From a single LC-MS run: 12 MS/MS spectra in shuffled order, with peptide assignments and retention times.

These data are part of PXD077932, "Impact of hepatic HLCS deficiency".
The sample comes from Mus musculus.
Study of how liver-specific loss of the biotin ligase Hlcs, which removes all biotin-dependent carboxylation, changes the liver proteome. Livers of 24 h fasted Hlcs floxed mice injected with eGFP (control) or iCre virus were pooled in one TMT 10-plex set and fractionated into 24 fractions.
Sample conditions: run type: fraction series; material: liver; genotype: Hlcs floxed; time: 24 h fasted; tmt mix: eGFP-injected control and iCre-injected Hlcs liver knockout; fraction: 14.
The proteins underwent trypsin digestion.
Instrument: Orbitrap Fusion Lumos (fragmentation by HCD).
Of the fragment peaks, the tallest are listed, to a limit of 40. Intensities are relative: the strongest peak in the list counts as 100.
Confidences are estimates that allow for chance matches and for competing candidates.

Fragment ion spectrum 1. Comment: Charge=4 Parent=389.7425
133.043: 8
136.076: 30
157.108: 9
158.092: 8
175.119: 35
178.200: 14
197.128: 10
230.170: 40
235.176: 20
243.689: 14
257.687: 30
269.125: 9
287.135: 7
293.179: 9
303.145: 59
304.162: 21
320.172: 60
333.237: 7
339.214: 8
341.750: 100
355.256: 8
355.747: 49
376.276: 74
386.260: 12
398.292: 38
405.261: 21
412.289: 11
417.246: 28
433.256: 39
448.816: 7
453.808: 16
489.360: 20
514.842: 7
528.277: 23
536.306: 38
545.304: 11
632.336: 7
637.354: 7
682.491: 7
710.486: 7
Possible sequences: {"RK[TMT6plex]PVLTSQLER": "99%"}
Identified fragments: y1-H2O 157.108; y1-NH3 158.092; y1 175.119; whole tag 230.170; b2^2+ 257.687; y2-NH3 287.135; y2 304.162; b4^2+ 355.747; b5^2+ 412.289; y3 417.246; b6-H2O^2+ 453.808; y4-NH3 528.277; y4 545.304; y5 632.336; a4 682.491; b4 710.486
Retention time: 32.0 min

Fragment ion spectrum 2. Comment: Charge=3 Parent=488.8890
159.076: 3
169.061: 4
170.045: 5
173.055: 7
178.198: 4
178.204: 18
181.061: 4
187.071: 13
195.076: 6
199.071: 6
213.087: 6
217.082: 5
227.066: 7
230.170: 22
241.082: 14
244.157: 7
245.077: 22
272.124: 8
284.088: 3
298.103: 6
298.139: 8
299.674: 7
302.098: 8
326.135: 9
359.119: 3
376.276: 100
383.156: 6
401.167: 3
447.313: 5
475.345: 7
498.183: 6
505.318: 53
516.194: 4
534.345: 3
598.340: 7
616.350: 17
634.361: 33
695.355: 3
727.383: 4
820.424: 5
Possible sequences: {"EDVGDEGEEEK[TMT6plex]": "99%"}
Identified fragments: int(EG-CO) 159.076; int(EG-H2O) 169.061; int(GD) 173.055; int(EG) 187.071; a2 217.082; b2-H2O 227.066; whole tag 230.170; y2-H2O^2+ 244.157; b2 245.077; int(DVG) 272.124; int(GDE-H2O) 284.088; int(GDE) 302.098; b3-H2O 326.135; int(GDEG) 359.119; y1 376.276; b4-H2O 383.156; b4 401.167; b5-H2O 498.183; y2 505.318; b5 516.194; y3-H2O 616.350; y3 634.361; y5 820.424
Retention time: 24.0 min

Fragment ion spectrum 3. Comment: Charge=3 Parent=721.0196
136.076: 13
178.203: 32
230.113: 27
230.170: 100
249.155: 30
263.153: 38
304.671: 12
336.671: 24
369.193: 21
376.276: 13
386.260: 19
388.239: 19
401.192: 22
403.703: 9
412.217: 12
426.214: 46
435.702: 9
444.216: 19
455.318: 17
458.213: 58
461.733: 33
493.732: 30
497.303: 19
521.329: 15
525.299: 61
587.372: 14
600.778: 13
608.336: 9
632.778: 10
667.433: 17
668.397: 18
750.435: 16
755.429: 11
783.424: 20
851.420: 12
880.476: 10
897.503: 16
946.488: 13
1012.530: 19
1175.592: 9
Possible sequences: {"[TMT6plex]-GTHM[Oxidation]ENAYDFYK[TMT6plex]PN": "99%"}
Identified fragments: immonium Y 136.076; y2 230.113; whole tag 230.170; b3^2+ 263.153; b4^2+ 336.671; b2 388.239; b5^2+ 401.192; int(K[TMT6plex]P) 455.318; b6^2+ 458.213; b7^2+ 493.732; a3 497.303; int(YK[TMT6plex]) 521.329; b3 525.299; y3 587.372; b4-CH4SO 608.336; b9^2+ 632.778; int(FYK[TMT6plex]) 668.397; y4 750.435; int(DFYK[TMT6plex]) 783.424; b6-CH4SO 851.420; y5-NH3 880.476; y5 897.503; y6 1012.530; y7 1175.592
Retention time: 48.1 min

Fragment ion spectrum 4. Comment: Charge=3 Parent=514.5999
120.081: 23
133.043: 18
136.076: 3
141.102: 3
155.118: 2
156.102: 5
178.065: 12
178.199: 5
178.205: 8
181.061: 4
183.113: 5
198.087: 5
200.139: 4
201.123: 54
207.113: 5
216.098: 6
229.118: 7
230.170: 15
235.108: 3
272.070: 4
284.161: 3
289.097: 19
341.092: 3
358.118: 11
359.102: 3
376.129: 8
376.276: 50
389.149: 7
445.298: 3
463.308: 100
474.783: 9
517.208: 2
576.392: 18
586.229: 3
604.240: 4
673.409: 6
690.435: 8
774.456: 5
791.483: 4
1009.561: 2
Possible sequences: {"DIC[Carbamidomethyl]QSFTNLSK[TMT6plex]": "99%"}
Identified fragments: immonium F 120.081; immonium C(cam) 133.043; int(QS-H2O) 198.087; a2 201.123; int(SF-CO) 207.113; int(QS) 216.098; b2 229.118; whole tag 230.170; int(SF) 235.108; int(C[Carbamidomethyl]Q) 289.097; int(C[Carbamidomethyl]QS-H2O) 358.118; int(C[Carbamidomethyl]QS) 376.129; y1 376.276; b3 389.149; y2-H2O 445.298; y2 463.308; b4 517.208; y3 576.392; b5-H2O 586.229; b5 604.240; y4-NH3 673.409; y4 690.435; y5-NH3 774.456; y5 791.483
Retention time: 57.5 min

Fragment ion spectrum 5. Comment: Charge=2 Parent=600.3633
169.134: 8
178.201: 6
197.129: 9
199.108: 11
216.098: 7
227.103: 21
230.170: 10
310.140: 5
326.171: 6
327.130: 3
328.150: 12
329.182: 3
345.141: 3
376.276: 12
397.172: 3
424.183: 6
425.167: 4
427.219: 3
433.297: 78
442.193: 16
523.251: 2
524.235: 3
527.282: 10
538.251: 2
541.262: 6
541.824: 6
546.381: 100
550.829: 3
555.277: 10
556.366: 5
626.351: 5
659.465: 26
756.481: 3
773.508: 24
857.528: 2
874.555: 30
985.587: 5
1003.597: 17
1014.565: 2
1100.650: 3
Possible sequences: {"VPETNILGK[TMT6plex]": "99%"}
Identified fragments: a2 169.134; b2 197.129; int(PE-CO) 199.108; int(TN) 216.098; int(PE) 227.103; whole tag 230.170; int(PET-H2O) 310.140; b3 326.171; int(ETN-H2O) 327.130; int(PET) 328.150; int(TNI) 329.182; int(ETN) 345.141; y1 376.276; b4 427.219; y2 433.297; int(PETN) 442.193; b5-H2O 523.251; b5-NH3 524.235; b5 541.262; y8-H2O^2+ 541.824; y3 546.381; y8^2+ 550.829; int(PETNI) 555.277; y4 659.465; y5-NH3 756.481; y5 773.508; y6-NH3 857.528; y6 874.555; y7-H2O 985.587; y7 1003.597; y8 1100.650
Retention time: 47.2 min

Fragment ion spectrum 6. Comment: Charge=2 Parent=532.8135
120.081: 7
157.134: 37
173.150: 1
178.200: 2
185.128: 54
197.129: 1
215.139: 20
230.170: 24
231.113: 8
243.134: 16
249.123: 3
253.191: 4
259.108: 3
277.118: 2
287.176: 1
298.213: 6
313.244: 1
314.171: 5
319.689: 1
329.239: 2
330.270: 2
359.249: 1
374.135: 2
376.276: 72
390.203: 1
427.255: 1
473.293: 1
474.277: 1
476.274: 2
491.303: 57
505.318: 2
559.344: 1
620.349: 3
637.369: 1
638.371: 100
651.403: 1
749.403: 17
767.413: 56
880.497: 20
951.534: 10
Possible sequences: {"IALEFDK[TMT6plex]": "99%"}
Identified fragments: immonium F 120.081; a2 157.134; b2 185.128; int(LE-CO) 215.139; whole tag 230.170; int(LE) 243.134; int(EF-CO) 249.123; int(EF-H2O) 259.108; int(EF) 277.118; b3 298.213; int(ALE) 314.171; y1-NH3 359.249; y1 376.276; int(LEF) 390.203; b4 427.255; y2-H2O 473.293; y2-NH3 474.277; y6^2+ 476.274; y2 491.303; y3 638.371; y4-H2O 749.403; y4 767.413; y5 880.497; y6 951.534
Retention time: 54.7 min

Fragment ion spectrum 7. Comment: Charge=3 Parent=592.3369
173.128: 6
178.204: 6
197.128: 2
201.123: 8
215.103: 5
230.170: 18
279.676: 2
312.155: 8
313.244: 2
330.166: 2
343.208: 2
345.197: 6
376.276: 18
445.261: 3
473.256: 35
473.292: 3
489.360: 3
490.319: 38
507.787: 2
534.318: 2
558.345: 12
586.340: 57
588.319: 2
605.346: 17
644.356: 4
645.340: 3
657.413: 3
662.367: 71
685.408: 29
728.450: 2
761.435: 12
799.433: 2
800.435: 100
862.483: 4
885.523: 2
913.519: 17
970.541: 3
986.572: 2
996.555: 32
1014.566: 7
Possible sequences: {"[TMT6plex]-DQIVDLTVGN[Deamidated]NK[TMT6plex]": "99%"}
Identified fragments: int(TV-CO) 173.128; int(TV) 201.123; int(VD) 215.103; whole tag 230.170; int(DLT-H2O) 312.155; int(DLT) 330.166; b1 345.197; y1 376.276; a2 445.261; b2 473.256; y2-NH3 473.292; y2 490.319; a3 558.345; b3 586.340; y3-NH3 588.319; y3 605.346; y4-H2O 644.356; y4-NH3 645.340; a4 657.413; y4 662.367; b4 685.408; y5 761.435; b5 800.435; y6 862.483; a6 885.523; b6 913.519; a7 986.572; b7-H2O 996.555; b7 1014.566
Retention time: 59.1 min

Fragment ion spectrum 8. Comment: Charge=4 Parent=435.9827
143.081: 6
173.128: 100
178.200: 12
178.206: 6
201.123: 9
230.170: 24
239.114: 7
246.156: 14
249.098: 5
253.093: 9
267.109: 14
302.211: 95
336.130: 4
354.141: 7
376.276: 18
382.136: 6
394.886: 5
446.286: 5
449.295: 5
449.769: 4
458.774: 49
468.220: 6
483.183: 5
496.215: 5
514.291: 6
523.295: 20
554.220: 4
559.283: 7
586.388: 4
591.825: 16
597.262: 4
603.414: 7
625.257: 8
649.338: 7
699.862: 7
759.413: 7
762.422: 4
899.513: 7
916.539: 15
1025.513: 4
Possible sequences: {"SIAATDHEPTDARK[TMT6plex]": "99%"}
Identified fragments: int(AA) 143.081; a2 173.128; b2 201.123; whole tag 230.170; int(HE-CO) 239.114; int(HE-H2O) 249.098; int(DH) 253.093; int(HE) 267.109; y3^2+ 302.211; int(TDH-H2O) 336.130; int(TDH) 354.141; y1 376.276; int(DHE) 382.136; y8^3+ 394.886; y6-H2O^2+ 449.769; y6^2+ 458.774; int(TDHE) 483.183; y7-H2O^2+ 514.291; y7^2+ 523.295; y3-NH3 586.388; y8^2+ 591.825; y3 603.414; y9^2+ 649.338; y10^2+ 699.862; y6-NH3 899.513; y6 916.539
Retention time: 21.3 min

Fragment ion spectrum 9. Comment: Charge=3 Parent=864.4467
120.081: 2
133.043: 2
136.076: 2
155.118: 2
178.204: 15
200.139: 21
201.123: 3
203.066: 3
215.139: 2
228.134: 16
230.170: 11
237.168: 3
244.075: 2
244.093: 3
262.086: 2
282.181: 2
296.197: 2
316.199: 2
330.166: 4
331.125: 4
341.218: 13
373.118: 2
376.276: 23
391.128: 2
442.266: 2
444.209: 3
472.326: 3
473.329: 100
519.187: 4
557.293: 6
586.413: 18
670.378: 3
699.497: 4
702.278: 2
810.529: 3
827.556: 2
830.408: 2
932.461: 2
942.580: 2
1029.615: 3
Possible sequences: {"NLITDIC[Carbamidomethyl]TEQC[Carbamidomethyl]TLSDQLLPK[TMT6plex]": "99%"}
Identified fragments: immonium C(cam) 133.043; a2 200.139; int(LS) 201.123; int(SD) 203.066; int(IT) 215.139; b2 228.134; whole tag 230.170; y2^2+ 237.168; int(C[Carbamidomethyl]T-H2O) 244.075; int(DQ) 244.093; int(C[Carbamidomethyl]T) 262.086; int(ITD) 330.166; int(SDQ) 331.125; b3 341.218; int(C[Carbamidomethyl]TE-H2O) 373.118; y1 376.276; int(C[Carbamidomethyl]TE) 391.128; b4 442.266; int(LSDQ) 444.209; y2 473.329; int(C[Carbamidomethyl]TEQ) 519.187; b5 557.293; y3 586.413; b6 670.378; y4 699.497; y5-NH3 810.529; y5 827.556; b7 830.408; y6 942.580; y7 1029.615
Retention time: 73.8 min

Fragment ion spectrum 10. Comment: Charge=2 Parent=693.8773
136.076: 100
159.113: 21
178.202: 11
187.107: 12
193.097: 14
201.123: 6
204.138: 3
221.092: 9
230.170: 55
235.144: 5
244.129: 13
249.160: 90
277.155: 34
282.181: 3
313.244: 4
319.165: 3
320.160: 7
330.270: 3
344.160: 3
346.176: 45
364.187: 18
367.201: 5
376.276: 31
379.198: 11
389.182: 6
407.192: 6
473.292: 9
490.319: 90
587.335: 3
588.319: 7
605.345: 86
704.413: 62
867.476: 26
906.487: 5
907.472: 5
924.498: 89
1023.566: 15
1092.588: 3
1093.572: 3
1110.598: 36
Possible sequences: {"YISVGYVDNK[TMT6plex]": "99%"}
Identified fragments: immonium Y 136.076; int(SV-CO) 159.113; int(SV) 187.107; int(GY-CO) 193.097; int(IS) 201.123; int(GY) 221.092; whole tag 230.170; int(SVG) 244.129; a2 249.160; b2 277.155; int(VGY) 320.160; b3-H2O 346.176; b3 364.187; y1 376.276; int(SVGY) 407.192; y2-NH3 473.292; y2 490.319; y3-H2O 587.335; y3-NH3 588.319; y3 605.345; y4 704.413; y5 867.476; y6-H2O 906.487; y6-NH3 907.472; y6 924.498; y7 1023.566; y8-H2O 1092.588; y8-NH3 1093.572; y8 1110.598
Retention time: 48.4 min

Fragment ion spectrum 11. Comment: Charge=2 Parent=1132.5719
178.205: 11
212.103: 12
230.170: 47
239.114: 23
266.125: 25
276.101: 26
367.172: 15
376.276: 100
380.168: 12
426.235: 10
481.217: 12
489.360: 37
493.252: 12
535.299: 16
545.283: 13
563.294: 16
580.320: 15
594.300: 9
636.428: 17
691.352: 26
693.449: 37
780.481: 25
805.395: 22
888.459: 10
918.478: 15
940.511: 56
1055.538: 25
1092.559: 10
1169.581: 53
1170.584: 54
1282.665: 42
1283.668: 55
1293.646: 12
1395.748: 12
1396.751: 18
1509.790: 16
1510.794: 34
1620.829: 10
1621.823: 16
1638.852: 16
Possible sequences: {"GAM[Oxidation]ITHQNIINDC[Carbamidomethyl]SGFIK[TMT6plex]": "99%"}
Identified fragments: b3-CH4SO 212.103; whole tag 230.170; int(TH) 239.114; int(HQ) 266.125; b3 276.101; int(THQ) 367.172; y1 376.276; int(HQN) 380.168; b5-CH4SO 426.235; int(THQN) 481.217; y2 489.360; int(HQNI) 493.252; b6-CH4SO 563.294; y3 636.428; b7-CH4SO 691.352; y4 693.449; y5 780.481; b8-CH4SO 805.395; b9-CH4SO 918.478; y6 940.511; y7 1055.538; y8 1169.581; y8 M+1 1170.584; y9 1282.665; y9 M+1 1283.668; y10 1395.748; y10 M+1 1396.751; y11 1509.790; y12-NH3 1620.829; y12-NH3 M+1 1621.823
Retention time: 53.4 min

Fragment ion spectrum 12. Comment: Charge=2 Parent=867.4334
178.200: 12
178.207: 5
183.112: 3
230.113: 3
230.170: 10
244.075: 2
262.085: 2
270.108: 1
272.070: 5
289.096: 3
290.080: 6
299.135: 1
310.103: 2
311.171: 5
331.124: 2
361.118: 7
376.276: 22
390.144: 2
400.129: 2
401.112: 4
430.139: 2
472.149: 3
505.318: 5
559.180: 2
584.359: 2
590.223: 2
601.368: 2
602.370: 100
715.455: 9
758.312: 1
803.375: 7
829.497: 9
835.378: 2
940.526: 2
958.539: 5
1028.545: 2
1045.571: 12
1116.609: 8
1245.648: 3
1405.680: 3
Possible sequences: {"VTQC[Carbamidomethyl]EASENIPEK[TMT6plex]": "99%"}
Identified fragments: b2-H2O 183.112; int(TQ) 230.113; whole tag 230.170; int(C[Carbamidomethyl]E-CO) 262.085; int(C[Carbamidomethyl]E-H2O) 272.070; int(QC[Carbamidomethyl]) 289.096; int(C[Carbamidomethyl]E) 290.080; b3-H2O 311.171; int(SEN) 331.124; int(C[Carbamidomethyl]EA) 361.118; y1 376.276; int(TQC[Carbamidomethyl]) 390.144; y2 505.318; y3-H2O 584.359; y3 602.370; y4 715.455; b7-H2O 758.312; y5 829.497; y6-H2O 940.526; y6 958.539; y7-NH3 1028.545; y7 1045.571; y8 1116.609; y9 1245.648; y10 1405.680
Retention time: 33.9 min